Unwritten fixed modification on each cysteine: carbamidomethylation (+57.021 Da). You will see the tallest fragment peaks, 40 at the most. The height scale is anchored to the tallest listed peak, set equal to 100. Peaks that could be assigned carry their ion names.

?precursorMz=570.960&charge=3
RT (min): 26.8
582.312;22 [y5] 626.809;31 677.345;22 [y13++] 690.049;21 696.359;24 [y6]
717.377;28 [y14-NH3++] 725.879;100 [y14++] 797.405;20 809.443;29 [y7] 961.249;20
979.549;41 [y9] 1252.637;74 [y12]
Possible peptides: {"IM[+15.9949]PTGSEGILNHGNVR": 0.90}
Theoretical neutral mass: 1709.8519 Da
Intensity explained: 79%
Backbone bonds with an ion: 7 of 15
Protein's organism: Arabidopsis thaliana

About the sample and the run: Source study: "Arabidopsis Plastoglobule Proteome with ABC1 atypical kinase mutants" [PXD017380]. Sample species: Arabidopsis thaliana. Experimental condition: strain: Col-0; time: 2.5 weeks growth; medium: soil, 16 hour photoperiod. Digestion: trypsin. For these measurements the instrument was Q Exactive.